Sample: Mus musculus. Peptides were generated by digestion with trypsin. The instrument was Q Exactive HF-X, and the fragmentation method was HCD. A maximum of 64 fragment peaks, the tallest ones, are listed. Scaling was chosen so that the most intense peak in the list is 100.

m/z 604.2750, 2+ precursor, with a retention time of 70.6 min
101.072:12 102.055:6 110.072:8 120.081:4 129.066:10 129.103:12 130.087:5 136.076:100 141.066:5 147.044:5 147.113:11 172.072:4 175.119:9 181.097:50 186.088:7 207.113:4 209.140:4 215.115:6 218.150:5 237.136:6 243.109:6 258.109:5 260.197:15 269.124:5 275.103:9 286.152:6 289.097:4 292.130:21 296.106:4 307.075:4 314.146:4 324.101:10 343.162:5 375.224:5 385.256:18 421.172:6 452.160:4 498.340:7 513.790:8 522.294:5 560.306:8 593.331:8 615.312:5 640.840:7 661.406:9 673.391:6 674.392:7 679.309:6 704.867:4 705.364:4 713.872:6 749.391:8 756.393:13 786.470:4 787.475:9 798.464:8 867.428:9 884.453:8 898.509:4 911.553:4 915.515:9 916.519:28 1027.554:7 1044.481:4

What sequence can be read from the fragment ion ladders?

Neutral mass 1206.535 Da (precursor m/z 604.2750, 2+).

y-ion ladder, read starting at the C-terminus, from H2O plus a proton (19.018):
y1 147.113: +128.095 = K
y2 260.197: +113.084 = L/I
y3 375.224: +115.027 = D
y4 522.294: +147.070 = F
y5 593.331: +71.037 = A
y6 756.393: +163.062 = Y
y7 884.453: +128.060 = Q
y8 1044.481: +160.028 = C(+57.02)
Last y -> MH+ (whole peptide): 163.06 = Y

For the b series, read from the N-terminus and start from a proton (1.007):
b2 324.101: +323.094 = possibly C(+57.02) + Y
b3 452.160: +128.059 = Q

The peptide matched here is YC[Carbamidomethyl]QYAFDLK; its mass is calculated as 1206.538 Da. The mass differences alone cannot distinguish L from I.

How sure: firm, 99%
What each peak is:
| m/z | ion |
|---|---|
| 136.076 | imm Y |
| 260.197 | y2 |
| 756.393 | y6 |
| 129.103 | y1-H2O |
| 101.072 | imm Q |
| 147.113 | y1 |
| 324.101 | b2 |
| 867.428 | y7-NH3 |
| 593.331 | y5 |
| 884.453 | y7 |
| 522.294 | y4 |
| 130.087 | y1-NH3 |
| 375.224 | y3 |
| 120.081 | imm F |
| 296.106 | a2 |
| 1044.481 | y8 |
| 452.160 | b3 |
Probably co-isolated: YQELINDIAK/2 at m/z 603.82, with y2 218.150, b2 292.130, b3 421.172, y5 560.306, y6 673.391, y7 786.470, y8 915.515